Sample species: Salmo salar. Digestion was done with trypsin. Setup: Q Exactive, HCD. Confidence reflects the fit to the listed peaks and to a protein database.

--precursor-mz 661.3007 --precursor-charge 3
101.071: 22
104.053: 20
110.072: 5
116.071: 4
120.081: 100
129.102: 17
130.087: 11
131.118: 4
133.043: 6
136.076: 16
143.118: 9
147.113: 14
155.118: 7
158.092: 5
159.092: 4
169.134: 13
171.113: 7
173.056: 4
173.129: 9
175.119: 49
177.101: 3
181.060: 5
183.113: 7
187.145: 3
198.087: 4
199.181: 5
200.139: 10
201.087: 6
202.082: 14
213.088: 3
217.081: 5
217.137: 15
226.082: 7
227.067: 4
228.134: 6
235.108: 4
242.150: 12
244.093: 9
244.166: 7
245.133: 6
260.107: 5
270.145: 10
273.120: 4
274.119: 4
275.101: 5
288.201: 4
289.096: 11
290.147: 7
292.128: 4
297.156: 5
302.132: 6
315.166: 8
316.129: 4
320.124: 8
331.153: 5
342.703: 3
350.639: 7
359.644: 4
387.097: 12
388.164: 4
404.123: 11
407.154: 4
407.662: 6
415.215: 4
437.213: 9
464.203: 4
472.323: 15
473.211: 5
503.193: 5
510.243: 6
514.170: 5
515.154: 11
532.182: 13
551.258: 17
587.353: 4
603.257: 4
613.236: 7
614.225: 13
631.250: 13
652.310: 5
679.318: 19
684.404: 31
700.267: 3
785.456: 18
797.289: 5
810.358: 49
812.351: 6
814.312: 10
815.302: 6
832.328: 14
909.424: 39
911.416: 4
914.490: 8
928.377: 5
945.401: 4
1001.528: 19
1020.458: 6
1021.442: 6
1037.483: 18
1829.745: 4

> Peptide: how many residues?
The peptide is 16 residues long.

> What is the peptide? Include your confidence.
QDC[+57.0215]QVSNIQVMQNFDR
Reliability: 99%

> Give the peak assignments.
101.07 a1 | 104.05 imm(M) | 120.08 imm(F) | 133.04 imm(C(cam)) | 158.09 y1-NH3 | 175.12 y1 | 200.14 internal QV-CO | 202.08 internal SN | 226.08 b2-H2O | 227.07 b2-NH3 | 228.13 internal QV | 242.15 internal IQ | 244.09 b2 | 260.11 internal MQ | 273.12 y2-NH3 | 289.10 internal C[+57.0215]Q | 290.15 y2 | 297.16 internal QVS-H2O | 315.17 internal QVS | 331.15 y5-H2O^2 | 387.10 b3-NH3 | 388.16 internal C[+57.0215]QV | 404.12 b3 | 437.21 y3 | 503.19 internal DC[+57.0215]QV | 510.24 y8-H2O^2 | 514.17 b4-H2O | 515.15 b4-NH3 | 532.18 b4 | 551.26 y4 | 603.26 a5 | 613.24 b5-H2O | 614.23 b5-NH3 | 631.25 b5 | 679.32 y5 | 700.27 b6-H2O | 810.36 y6 | 814.31 b7-H2O | 815.30 b7-NH3 | 832.33 b7 | 909.42 y7 | 928.38 b8-NH3 | 945.40 b8 | 1020.46 y8-NH3 | 1037.48 y8

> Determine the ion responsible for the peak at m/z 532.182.
m/z 532.182 corresponds to b4, i.e. the first 4 residues (QDCQ), charge 1+.

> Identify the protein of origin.
Plasma retinol-binding protein II (RETB1, B5X7C5), residues 17 to 32 (other genes whose proteins hold it: 1).